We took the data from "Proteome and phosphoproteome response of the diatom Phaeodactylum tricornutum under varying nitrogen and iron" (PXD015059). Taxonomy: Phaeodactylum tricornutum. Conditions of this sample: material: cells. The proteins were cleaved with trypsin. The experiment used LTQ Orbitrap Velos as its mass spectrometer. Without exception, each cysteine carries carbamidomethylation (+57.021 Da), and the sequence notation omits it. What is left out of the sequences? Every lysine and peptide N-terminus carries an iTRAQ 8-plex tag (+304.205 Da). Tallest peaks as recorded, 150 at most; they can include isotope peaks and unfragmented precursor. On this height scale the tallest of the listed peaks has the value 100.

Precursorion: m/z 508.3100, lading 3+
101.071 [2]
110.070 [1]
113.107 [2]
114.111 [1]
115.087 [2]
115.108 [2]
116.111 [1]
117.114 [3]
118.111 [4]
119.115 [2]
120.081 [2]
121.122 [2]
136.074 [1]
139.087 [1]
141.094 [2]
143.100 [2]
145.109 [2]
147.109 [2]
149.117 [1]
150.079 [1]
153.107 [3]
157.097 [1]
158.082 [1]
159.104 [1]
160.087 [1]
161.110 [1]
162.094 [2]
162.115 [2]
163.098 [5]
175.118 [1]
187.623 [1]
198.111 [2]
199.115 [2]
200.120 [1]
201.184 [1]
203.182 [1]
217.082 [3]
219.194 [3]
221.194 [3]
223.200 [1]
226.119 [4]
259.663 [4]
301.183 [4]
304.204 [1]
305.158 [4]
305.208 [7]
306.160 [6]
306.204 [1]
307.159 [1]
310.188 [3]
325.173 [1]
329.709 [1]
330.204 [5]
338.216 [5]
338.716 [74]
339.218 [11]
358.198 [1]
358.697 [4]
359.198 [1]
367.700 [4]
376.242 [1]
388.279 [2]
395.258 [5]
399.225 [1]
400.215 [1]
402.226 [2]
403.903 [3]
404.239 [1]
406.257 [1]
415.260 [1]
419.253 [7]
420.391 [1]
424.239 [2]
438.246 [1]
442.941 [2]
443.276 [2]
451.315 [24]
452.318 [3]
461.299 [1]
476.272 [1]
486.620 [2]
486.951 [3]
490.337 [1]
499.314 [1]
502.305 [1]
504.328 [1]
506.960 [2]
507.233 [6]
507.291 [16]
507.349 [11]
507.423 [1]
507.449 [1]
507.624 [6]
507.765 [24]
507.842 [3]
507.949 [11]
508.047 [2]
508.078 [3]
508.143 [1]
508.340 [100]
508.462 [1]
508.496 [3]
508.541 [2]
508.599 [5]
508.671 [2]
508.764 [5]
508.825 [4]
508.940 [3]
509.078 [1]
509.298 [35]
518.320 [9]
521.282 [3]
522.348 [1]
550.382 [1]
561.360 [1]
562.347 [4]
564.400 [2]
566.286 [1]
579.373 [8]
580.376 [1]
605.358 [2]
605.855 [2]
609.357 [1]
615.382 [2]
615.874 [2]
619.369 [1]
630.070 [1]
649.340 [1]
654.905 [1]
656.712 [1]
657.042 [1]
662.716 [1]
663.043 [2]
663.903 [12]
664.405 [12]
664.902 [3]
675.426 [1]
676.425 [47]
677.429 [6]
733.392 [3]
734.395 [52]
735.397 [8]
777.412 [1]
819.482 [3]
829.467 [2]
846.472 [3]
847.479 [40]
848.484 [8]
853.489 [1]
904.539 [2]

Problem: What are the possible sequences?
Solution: NVTDLPQK - 99%

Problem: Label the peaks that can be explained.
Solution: [(101.071, "Imm-Q"), (113.107, "tag reporter"), (114.111, "tag reporter"), (115.108, "tag reporter"), (116.111, "tag reporter"), (117.114, "tag reporter"), (118.111, "tag reporter"), (119.115, "tag reporter"), (121.122, "tag reporter"), (217.082, "int(TD)"), (226.119, "int(PQ)"), (305.208, "cleaved tag"), (330.204, "y3-NH3^2"), (338.716, "y3^2"), (339.218, "y3^2 13C"), (395.258, "y4^2"), (419.253, "b1"), (451.315, "y1"), (452.318, "y1 13C"), (502.305, "parent-H2O^3"), (518.320, "b2"), (561.360, "y2-H2O"), (562.347, "y2-NH3"), (579.373, "y2"), (580.376, "y2 13C"), (619.369, "b3"), (676.425, "y3"), (677.429, "y3 13C"), (734.395, "b4"), (735.397, "b4 13C"), (819.482, "a5"), (829.467, "b5-H2O"), (847.479, "b5"), (848.484, "b5 13C"), (904.539, "y5")]

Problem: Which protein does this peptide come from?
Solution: Uncharacterized protein (PHATRDRAFT_48686, B7G7D1), residues 327 to 334.